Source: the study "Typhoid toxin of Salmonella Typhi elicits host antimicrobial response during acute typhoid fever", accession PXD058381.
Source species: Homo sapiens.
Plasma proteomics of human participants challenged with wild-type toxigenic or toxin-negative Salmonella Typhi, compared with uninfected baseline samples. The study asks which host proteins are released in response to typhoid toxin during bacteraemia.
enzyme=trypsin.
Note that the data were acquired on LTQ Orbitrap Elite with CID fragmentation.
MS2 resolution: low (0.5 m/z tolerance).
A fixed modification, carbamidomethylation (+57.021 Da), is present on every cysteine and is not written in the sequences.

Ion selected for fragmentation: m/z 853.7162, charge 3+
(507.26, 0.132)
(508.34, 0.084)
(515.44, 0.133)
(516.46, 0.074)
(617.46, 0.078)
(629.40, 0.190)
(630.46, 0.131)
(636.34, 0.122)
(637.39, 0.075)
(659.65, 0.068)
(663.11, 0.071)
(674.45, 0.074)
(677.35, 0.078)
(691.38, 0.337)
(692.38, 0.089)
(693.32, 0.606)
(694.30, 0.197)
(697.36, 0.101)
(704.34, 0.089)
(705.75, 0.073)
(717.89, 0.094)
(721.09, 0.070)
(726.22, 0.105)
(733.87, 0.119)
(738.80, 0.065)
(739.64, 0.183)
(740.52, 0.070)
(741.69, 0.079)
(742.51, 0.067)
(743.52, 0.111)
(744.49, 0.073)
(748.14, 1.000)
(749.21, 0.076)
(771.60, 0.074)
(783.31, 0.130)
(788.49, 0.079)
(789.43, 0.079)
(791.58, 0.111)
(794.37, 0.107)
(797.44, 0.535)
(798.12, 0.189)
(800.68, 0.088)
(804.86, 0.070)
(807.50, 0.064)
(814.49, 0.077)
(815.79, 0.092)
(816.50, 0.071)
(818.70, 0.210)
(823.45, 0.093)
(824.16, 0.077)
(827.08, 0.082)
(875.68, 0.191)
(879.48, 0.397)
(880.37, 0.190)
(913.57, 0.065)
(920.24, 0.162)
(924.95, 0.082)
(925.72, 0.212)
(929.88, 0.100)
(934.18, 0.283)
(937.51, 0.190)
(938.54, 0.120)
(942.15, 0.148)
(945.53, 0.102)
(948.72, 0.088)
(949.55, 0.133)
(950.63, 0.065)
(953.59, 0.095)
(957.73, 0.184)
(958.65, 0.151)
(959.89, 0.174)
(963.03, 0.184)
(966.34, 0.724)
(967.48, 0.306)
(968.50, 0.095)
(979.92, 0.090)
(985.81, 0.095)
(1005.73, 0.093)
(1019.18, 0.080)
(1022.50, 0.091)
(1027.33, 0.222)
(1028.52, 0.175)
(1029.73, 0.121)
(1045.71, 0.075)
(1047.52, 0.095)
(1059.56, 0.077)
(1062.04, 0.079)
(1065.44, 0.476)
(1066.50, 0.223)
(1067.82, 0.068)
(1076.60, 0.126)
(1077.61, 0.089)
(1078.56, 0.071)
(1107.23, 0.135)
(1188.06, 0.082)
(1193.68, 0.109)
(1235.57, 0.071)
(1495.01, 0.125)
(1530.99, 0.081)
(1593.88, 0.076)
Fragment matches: b12++ or y13++ (748.14), y8+ (966.34), y6+ (693.32), b13++ (797.44), y9+ or b8+ (1065.44), y7+ (879.48), b11++ (691.38), y8+ 13C (967.48), b15++ (934.18), y6+ 13C (694.30), y7+ 13C (880.37), y4+ (507.26), y5+ (636.34), b16-H2O++ (953.59), b8-H2O+ or y9-H2O+ (1047.52), y19++ (1188.06), b15-H2O++ (924.95), b13-H2O++ (788.49), b13+ (1593.88), y11+ (1235.57), y15-H2O++ (913.57)
Proposed sequence: SPFNNRWYQMGIVSWGEGCDR, firm, 99%
PTMs: only the fixed ones; Theoretical neutral mass: 2558.1219 Da; Mass error: +1.9 ppm; Matched intensity: 41%; Bonds covered: 8 of 20; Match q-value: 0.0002; Protein match: Prothrombin (F2, P00734); Residues: 576-596